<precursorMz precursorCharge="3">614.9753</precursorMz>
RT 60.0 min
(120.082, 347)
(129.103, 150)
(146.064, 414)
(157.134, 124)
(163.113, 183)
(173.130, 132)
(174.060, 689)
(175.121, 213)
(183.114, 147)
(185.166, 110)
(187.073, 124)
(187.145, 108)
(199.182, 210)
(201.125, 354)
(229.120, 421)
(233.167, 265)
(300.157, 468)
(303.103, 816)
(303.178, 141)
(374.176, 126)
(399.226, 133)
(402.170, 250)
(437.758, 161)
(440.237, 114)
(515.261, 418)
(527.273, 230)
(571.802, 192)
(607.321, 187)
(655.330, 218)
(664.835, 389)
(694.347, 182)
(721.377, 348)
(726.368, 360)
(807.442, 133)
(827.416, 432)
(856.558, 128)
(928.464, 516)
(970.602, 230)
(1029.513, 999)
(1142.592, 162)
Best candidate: [Acetyl]-MEVIDAITTTAQSHQR (confident)
Matched intensity: 77% | Backbone bonds with an ion: 15 of 15 | Source protein: ATP-dependent 6-phosphofructokinase, liver type (PFKL, P17858) | Residues: 186-201 | Precursor neutral mass: 1841.904 Da | Residues the ladder does not order: none
Fragment annotation: [(146.064, "a1"), (174.060, "b1"), (175.121, "y1"), (187.073, "int DA"), (201.125, "int EV-CO"), (229.120, "int EV"), (300.157, "int IDA"), (303.103, "b2"), (303.178, "y2"), (374.176, "a3"), (399.226, "int VIDA"), (402.170, "b3"), (440.237, "y3"), (515.261, "b4"), (527.273, "y4"), (571.802, "y10^2"), (607.321, "y11^2"), (655.330, "y5"), (664.835, "y12^2"), (721.377, "y13^2"), (726.368, "y6"), (827.416, "y7"), (928.464, "y8"), (1029.513, "y9"), (1142.592, "y10")]

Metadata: Taxonomy: Homo sapiens. Ions fragmented via HCD.